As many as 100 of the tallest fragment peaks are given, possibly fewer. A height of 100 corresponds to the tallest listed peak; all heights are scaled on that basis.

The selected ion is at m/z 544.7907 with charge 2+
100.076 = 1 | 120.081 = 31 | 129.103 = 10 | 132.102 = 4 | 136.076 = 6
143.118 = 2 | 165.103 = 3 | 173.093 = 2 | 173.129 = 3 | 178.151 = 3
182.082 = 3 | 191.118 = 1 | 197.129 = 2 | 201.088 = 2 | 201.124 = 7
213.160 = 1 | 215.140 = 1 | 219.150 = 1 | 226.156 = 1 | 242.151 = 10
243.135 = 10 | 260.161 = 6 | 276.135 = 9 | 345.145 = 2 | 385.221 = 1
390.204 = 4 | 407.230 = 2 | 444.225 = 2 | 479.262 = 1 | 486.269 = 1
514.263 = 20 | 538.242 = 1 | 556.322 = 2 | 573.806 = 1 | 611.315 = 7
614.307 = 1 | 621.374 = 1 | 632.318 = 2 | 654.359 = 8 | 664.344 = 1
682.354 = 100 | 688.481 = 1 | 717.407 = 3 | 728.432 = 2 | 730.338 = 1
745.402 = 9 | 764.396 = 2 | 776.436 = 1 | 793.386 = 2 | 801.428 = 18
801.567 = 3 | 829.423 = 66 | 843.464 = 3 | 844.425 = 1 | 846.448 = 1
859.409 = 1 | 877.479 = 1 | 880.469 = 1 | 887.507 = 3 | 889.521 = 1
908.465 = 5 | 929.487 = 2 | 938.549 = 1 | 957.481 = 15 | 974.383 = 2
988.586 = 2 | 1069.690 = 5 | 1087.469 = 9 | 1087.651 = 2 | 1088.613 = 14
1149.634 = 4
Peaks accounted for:
* 132.10 = y1
* 260.16 = y2
* 407.23 = y3
* 385.22 = b3
* 514.26 = b4
* 611.32 = b5
* 682.35 = b6
* 829.42 = b7
* 957.48 = b8
* 242.15 = y2-18
* 243.14 = y2-17
* 390.20 = y3-17
* 664.34 = b6-18
* 486.27 = a4
* 654.36 = a6
* 801.43 = a7
* 929.49 = a8
* 276.14 = internal-FQ
* 444.23 = internal-PAFQ
* 120.08 = F immonium
Rank 1: REVEPAFQL - secure
Mods: none
Calculated mass: 1087.5662 Da
Protein's organism: Homo sapiens

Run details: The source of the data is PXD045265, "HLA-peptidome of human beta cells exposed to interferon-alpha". Organism of origin: Homo sapiens. The sample: strain: ECN90 beta-cell line; material: pancreatic beta cells; treatment: interferon-alpha; fraction: odd HPLC fractions pool. No protease digestion was performed before the peptides were measured. Instrument: Q Exactive HF.